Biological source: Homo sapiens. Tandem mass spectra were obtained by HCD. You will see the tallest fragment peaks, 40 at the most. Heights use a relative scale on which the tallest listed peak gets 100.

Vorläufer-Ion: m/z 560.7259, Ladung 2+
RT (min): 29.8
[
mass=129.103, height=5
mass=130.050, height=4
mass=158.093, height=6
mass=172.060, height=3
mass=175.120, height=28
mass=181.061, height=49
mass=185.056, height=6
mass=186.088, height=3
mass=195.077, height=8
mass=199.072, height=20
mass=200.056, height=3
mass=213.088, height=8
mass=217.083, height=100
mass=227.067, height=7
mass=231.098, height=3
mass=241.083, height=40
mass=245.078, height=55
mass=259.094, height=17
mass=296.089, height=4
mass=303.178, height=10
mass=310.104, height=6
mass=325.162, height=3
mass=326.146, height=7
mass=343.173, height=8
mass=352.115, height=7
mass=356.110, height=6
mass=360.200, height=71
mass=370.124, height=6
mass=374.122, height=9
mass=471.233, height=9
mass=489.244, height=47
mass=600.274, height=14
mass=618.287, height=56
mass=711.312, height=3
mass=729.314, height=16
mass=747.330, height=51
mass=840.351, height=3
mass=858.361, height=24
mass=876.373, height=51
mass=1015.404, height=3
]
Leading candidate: DEEEEEGQR (99%)
Matched intensity: 81%
Taxon: Homo sapiens
Neutral mass: 1119.437 Da
Order not shown by the fragments: D1-E2
Marked peaks: 158.093 y1-NH3 | 175.120 y1 | 186.088 internal GQ | 217.083 a2 | 227.067 b2-H2O | 231.098 internal EE-CO | 241.083 internal EE-H2O | 245.078 b2 | 259.094 internal EE | 303.178 y2 | 343.173 y3-NH3 | 356.110 b3-H2O | 360.200 y3 | 374.122 b3 | 471.233 y4-H2O | 489.244 y4 | 600.274 y5-H2O | 618.287 y5 | 729.314 y6-H2O | 747.330 y6 | 858.361 y7-H2O | 876.373 y7